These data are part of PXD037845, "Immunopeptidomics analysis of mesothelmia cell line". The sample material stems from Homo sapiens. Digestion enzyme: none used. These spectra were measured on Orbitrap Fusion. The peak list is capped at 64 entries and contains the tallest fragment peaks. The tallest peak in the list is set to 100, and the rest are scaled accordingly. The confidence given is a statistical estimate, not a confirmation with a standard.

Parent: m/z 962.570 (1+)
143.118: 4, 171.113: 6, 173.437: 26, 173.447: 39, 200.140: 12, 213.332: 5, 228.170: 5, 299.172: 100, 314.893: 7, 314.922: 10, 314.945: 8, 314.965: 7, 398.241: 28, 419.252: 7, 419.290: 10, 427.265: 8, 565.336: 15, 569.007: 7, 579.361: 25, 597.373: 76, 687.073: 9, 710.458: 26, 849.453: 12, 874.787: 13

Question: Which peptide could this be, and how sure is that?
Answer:
1) VAQVKAISF, 99%

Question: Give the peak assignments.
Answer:
- 299.172: b3
- 597.373: b6
- 398.241: b4
- 710.458: b7
- 579.361: b6-H2O
- 565.336: y5
- 200.140: int(KA)
- 427.265: int(AQVK)
- 171.113: b2
- 228.170: int(VK)
- 143.118: a2

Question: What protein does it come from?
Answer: Sugar phosphate exchanger 3 (SLC37A3, Q8NCC5), residues 275 to 283.

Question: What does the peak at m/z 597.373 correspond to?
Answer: You are looking at b6 at m/z 597.373, which corresponds to the first 6 residues (VAQVKA), charge 1+.